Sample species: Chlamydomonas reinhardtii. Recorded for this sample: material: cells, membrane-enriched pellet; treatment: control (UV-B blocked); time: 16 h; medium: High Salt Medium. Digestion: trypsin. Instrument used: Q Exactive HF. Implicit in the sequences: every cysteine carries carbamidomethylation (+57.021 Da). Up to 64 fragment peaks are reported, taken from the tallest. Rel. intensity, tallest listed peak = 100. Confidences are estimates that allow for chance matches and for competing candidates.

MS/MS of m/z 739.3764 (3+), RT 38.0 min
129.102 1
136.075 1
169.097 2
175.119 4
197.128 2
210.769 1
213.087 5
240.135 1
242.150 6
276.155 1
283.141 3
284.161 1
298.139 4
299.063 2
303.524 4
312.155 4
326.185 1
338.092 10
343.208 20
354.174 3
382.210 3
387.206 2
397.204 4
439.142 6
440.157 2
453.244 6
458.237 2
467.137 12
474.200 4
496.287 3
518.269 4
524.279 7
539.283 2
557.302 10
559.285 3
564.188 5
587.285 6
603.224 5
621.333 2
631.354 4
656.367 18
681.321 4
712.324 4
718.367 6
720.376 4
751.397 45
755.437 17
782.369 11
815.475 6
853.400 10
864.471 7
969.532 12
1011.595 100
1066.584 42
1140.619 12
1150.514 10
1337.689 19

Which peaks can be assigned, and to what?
{"175.119": "y1+ +R", "343.208": "y3+ +PA", "458.237": "y4+ +D", "557.302": "y5+ +V", "656.367": "y6+ +V", "755.437": "y7+ +V", "969.532": "y9+ +DV", "1066.584": "y10+ +P", "169.097": "b2+ +AP", "240.135": "b3+ +A", "382.210": "b5+ +AA", "453.244": "b6+ +A", "524.279": "b7+ +A", "782.369": "b9+ +EE", "853.400": "b10+ +A", "326.185": "y3-NH3+", "496.287": "a7+", "298.139": "int EAP", "312.155": "int PDV"}

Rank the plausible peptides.
- APAAAAAEEAPAEPDVVVVDPAR 0.99

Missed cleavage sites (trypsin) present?
No missed cleavages.

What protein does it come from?
TRAM domain-containing protein (CHLRE_12g501100v5, A0A2K3D379), residues 628 to 650.

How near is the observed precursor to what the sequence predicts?
With a calculated m/z of 739.3780, the error comes to -2.1 ppm.

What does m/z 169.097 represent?
mz=169.097; ion=b2+; description=the first 2 residues (AP), charge 1+